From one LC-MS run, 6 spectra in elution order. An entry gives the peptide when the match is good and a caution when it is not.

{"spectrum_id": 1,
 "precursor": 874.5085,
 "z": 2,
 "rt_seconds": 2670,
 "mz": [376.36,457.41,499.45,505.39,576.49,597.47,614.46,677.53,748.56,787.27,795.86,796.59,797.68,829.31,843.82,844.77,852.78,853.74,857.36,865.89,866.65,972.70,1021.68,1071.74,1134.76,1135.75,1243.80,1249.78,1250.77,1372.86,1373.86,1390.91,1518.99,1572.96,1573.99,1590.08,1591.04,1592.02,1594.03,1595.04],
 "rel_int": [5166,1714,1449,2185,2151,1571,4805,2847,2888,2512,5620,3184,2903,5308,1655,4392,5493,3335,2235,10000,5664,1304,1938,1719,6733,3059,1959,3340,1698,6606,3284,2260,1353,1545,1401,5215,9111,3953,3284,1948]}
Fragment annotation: 376.36 y1, 505.39 y2, 576.49 y3, 677.53 y4, 748.56 y5, 1021.68 y7, 1134.76 y8, 1249.78 y9, 499.45 b2, 614.46 b3, 1071.74 b7, 1243.80 b9, 1372.86 b10, 597.47 b3-NH3, 972.70 a6, 865.89 precursor-H2O++, 1135.75 y8 iso1, 1250.77 y9 iso1, 1373.86 b10 iso1
Candidate peptides:
- (tmt)-LRN(deam)IC(cam)IATAEK(tmt), firm, 99%
Intensity explained: 47%; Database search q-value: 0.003

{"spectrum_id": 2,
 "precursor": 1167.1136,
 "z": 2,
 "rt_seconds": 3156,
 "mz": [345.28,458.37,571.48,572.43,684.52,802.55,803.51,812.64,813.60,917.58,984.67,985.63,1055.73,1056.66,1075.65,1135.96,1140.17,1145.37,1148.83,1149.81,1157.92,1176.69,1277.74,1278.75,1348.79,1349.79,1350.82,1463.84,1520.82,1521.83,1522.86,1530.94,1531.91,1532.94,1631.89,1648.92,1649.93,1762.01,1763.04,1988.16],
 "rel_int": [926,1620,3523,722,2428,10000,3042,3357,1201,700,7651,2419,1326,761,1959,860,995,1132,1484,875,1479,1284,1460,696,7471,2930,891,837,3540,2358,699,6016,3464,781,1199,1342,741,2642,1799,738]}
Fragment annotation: 802.55 y7, 917.58 y8, 1075.65 y10, 1176.69 y11, 1277.74 y12, 1348.79 y13, 1463.84 y14, 1520.82 y15, 1648.92 y16, 1762.01 y17, 1988.16 y19, 345.28 b1, 458.37 b2, 571.48 b3, 684.52 b4, 812.64 b5, 984.67 b7, 1055.73 b8, 1530.94 b13, 1631.89 y16-NH3, 1157.92 precursor-H2O++, 572.43 b3 iso1, 803.51 y7 iso1, 813.60 b5 iso1, 985.63 b7 iso1, 1056.66 b8 iso1, 1278.75 y12 iso1, 1349.79 y13 iso1, 1521.83 y15 iso1, 1531.91 b13 iso1, 1649.93 y16 iso1, 1763.04 y17 iso1
Candidate peptides:
- (tmt)-DLILQGDATTGTDGNLELTR at M+1, firm, 99%
Intensity explained: 91%; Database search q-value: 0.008

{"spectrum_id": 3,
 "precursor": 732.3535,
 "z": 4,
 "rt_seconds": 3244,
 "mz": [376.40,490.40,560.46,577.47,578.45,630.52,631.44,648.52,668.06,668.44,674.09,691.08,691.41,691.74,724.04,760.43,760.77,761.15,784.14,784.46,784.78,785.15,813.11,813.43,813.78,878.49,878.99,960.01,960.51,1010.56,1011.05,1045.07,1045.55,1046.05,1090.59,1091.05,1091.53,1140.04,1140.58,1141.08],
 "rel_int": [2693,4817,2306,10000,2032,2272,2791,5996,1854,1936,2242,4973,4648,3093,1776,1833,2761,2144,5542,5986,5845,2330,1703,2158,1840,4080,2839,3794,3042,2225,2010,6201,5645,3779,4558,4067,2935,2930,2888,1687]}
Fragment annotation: 376.40 y1, 490.40 y2, 577.47 y3, 648.52 y4, 878.49 b13++, 960.01 b14++, 1010.56 b15++, 1090.59 b16++, 1140.04 b17++, 560.46 y3-NH3, 631.44 y4-NH3, 578.45 y3 iso1
Candidate peptides:
- (tmt)-LTFFN(deam)VSEHDYGN(deam)YTC(cam)VASNK(tmt), fair, 70%

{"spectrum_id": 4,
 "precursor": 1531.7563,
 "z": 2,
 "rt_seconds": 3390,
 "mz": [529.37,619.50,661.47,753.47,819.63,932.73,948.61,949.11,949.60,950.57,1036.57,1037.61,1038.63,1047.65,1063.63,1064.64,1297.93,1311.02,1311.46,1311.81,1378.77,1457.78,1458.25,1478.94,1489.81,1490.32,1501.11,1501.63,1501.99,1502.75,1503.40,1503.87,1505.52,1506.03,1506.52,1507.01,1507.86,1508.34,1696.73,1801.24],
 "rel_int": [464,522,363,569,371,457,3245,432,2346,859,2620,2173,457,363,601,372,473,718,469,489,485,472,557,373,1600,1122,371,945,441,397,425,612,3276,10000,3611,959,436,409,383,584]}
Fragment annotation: 661.47 y7, 948.61 y10, 1063.63 y11, 819.63 y16++, 529.37 b3, 753.47 b5, 1036.57 b8, 1037.61 b8 iso1, 1064.64 y11 iso1
Candidate peptides:
- (tmt)-SPDSHPADGIAFFISNIDSSIPSGSTGR at M+1, good, 90%
Intensity explained: 24%; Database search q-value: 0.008

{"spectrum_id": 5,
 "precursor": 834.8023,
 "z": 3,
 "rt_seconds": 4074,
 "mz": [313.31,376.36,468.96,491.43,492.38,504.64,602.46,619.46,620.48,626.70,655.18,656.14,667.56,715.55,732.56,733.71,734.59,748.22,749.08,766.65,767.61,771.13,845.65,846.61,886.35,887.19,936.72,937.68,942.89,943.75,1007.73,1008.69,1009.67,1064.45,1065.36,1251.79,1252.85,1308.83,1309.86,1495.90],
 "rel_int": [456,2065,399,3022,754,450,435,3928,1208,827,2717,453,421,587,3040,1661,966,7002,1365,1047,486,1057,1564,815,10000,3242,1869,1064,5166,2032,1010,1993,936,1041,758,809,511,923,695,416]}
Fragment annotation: 376.36 y1, 491.43 y2, 619.46 y3, 732.56 y4, 845.65 y5, 1008.69 y6, 1495.90 y10, 667.56 b4, 766.65 b5, 936.72 b7, 468.96 b7++, 1007.73 b8, 1308.83 b11, 655.18 b11++, 748.22 b12++, 886.35 b14++, 942.89 b15++, 1064.45 b17++, 602.46 y3-NH3, 715.55 y4-NH3, 626.70 b10++ or y8++, 1251.79 y8 or b10, 492.38 y2 iso1, 620.48 y3 iso1, 733.71 y4 iso1, 767.61 b5 iso1, 846.61 y5 iso1, 937.68 b7 iso1, 1009.67 y6 iso1, 1309.86 b11 iso1
Candidate peptides:
- (tmt)-VQPIVAVADEGWYILQN(deam)K(tmt), firm, 98%
Intensity explained: 84%; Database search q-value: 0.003

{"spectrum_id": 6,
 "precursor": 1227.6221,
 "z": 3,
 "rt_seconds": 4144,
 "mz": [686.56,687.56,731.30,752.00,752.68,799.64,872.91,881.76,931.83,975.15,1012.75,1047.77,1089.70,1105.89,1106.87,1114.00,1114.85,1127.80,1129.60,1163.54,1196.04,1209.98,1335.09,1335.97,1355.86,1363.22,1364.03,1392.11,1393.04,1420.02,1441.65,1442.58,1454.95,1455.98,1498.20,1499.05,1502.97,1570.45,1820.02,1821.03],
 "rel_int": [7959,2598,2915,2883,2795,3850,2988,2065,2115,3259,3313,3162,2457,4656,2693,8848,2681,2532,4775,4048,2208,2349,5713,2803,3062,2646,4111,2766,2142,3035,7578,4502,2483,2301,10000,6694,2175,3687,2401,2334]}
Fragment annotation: 686.56 y5, 799.64 y6, 1012.75 y8, 1127.80 y9, 1355.86 y11, 1454.95 y12, 1820.02 y15, 1089.70 y19++, 1105.89 b8, 752.68 b12++, 931.83 b16++, 975.15 b17++, 1114.00 b19++, 1163.54 b20++, 1335.09 b23++, 1392.11 b24++, 1441.65 b25++, 1498.20 b26++, 1047.77 b18-H2O++, 687.56 y5 iso1, 1106.87 b8 iso1, 1455.98 y12 iso1, 1821.03 y15 iso1
Candidate peptides:
- (tmt)-RLSAVVSYPN(deam)ADSATVSYDVDLDNVLPEWVR, tentative, 60%

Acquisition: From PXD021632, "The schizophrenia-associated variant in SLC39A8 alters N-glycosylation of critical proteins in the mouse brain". The study asks whether the schizophrenia-associated A391T variant of the manganese transporter SLC39A8 changes protein N-glycosylation in the brain, using homozygous knock-in mice compared with wild type. Cortex N-glycopeptides from several mice were enriched, TMT-labelled, pooled and fractionated by high-pH reversed phase. These runs are fractions of one multiplexed pool. Peptides were produced with trypsin as the protease. Recorded with CID fragmentation (instrument: Orbitrap Fusion Lumos). The fragment scans are low resolution (about ±0.5 m/z).